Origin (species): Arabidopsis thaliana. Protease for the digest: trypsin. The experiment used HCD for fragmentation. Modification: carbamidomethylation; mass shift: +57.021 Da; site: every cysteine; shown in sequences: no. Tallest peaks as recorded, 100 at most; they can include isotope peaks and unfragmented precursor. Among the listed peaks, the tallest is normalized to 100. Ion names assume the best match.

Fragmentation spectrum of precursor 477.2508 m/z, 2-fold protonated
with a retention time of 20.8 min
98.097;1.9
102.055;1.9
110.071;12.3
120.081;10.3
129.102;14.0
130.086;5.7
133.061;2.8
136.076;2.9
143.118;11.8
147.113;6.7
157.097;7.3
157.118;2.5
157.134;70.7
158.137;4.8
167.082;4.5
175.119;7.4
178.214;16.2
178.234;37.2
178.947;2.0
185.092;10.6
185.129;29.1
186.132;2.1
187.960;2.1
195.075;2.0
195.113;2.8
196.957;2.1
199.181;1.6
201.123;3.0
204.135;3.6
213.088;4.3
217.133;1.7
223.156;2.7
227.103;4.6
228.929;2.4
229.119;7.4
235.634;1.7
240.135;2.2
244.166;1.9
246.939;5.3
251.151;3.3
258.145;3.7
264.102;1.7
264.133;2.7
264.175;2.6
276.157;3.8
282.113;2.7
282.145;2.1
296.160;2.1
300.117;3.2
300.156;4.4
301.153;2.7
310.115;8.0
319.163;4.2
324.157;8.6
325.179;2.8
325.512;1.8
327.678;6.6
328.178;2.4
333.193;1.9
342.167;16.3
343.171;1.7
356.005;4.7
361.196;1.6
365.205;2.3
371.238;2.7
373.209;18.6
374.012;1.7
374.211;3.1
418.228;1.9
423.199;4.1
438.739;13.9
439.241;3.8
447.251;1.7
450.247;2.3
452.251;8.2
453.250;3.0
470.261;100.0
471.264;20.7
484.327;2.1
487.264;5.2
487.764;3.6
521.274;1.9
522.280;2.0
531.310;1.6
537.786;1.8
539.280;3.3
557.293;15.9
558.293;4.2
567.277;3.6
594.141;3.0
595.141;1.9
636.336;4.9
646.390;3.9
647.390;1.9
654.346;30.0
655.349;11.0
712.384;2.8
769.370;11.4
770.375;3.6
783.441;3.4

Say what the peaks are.
- y1+ +K, 147.113
- y2+ +E, 276.157
- y3+ +P, 373.209
- y4+ +P, 470.261
- y4++, 235.634
- y5+ +S, 557.293
- y6+ +P, 654.346
- y6++, 327.678
- y7+ +D, 769.370
- b2+ +AL, 185.129
- b3+ +D, 300.156
- y1-H2O+, 129.102
- y1-NH3+, 130.086
- y2-H2O+, 258.145
- y4-H2O+, 452.251
- y5-H2O+, 539.280
- y6-H2O+, 636.336
- y6-NH3++, 319.163
- b3-H2O+, 282.145
- a2+, 157.134
- int. PS-CO, 157.097
- int. PS-H2O, 167.082
- int. PS, 185.092
- int. PP, 195.113
- int. LD-CO, 201.123
- int. DP, 213.088
- int. PE, 227.103
- int. LD, 229.119
- int. DPS, 300.117
- int. PPE, 324.157
- Imm-E, 102.055
- a2+ iso1, 158.137
- b2+ iso1, 186.132
- y6++ iso1, 328.178
- y3+ iso1, 374.211
- y4-H2O+ iso1, 453.250
- y4+ iso1, 471.264
- y5+ iso1, 558.293
- y6+ iso1, 655.349
- y7+ iso1, 770.375

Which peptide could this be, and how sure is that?
1) ALDPSPPEK - 0.99

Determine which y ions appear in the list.
y1, y2, y3, y4, y5, y6 and y7.

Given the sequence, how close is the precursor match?
Theoretical m/z = 477.2506, thus error = +0.5 ppm.

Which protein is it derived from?
Myrosinase 2 (TGG2, Q9C5C2), residues 366 to 374; it is shared, with other genes numbering 4.